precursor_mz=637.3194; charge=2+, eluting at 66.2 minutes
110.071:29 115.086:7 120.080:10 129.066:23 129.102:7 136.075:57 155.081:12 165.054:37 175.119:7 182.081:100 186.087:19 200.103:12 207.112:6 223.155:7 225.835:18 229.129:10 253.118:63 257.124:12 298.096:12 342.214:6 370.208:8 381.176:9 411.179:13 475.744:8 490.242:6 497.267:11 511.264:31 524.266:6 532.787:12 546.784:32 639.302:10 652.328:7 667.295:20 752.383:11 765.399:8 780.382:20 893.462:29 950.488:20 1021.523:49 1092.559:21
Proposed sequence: AGGALC(+57.02)HILGAAY
Chance of being right: 0.99
PTMs: carbamidomethylation on C6 | Mass error: -3.3 ppm | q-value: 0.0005 | Taxon: Homo sapiens | Peptide ends: one end was not made by the enzyme | Order taken from the database: A1-G2, C6-H7
Ions assigned:
110.071 29 imm(H)
115.086 7 none
120.080 10 none
129.066 23 b2
129.102 7 none
136.075 57 imm(Y)
155.081 12 none
165.054 37 none
175.119 7 none
182.081 100 y1
186.087 19 b3
200.103 12 int GAA
207.112 6 none
223.155 7 none
225.835 18 none
229.129 10 a4
253.118 63 y2
257.124 12 b4
298.096 12 int C(+57.02)H
342.214 6 a5
370.208 8 b5
381.176 9 y4
411.179 13 int LC(+57.02)H
475.744 8 b10++
490.242 6 none
497.267 11 none
511.264 31 b11++
524.266 6 int LC(+57.02)HI
532.787 12 none
546.784 32 b12++
639.302 10 a7
652.328 7 none
667.295 20 b7
752.383 11 a8
765.399 8 none
780.382 20 b8
893.462 29 b9
950.488 20 b10
1021.523 49 b11
1092.559 21 b12

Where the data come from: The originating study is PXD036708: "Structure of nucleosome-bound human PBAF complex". The biological material was derived from Homo sapiens. PBAF (expressed in Expi293F cells) mixed 1:1 with acetylated nucleosome plus ADP-BeF3, cross-linked with DSS, acetone precipitated, reduced, alkylated, trypsin digested, C18 desalted; EASY-nLC, Q Exactive DDA, pLink2 analysis. Experimental condition: strain: Expi293F; material: purified recombinant PBAF complex bound to acetylated nucleosome; treatment: DSS cross-linking with ADP-BeF3. The enzyme used for digestion was trypsin. Tandem mass spectra were obtained on Q Exactive by means of HCD fragmentation.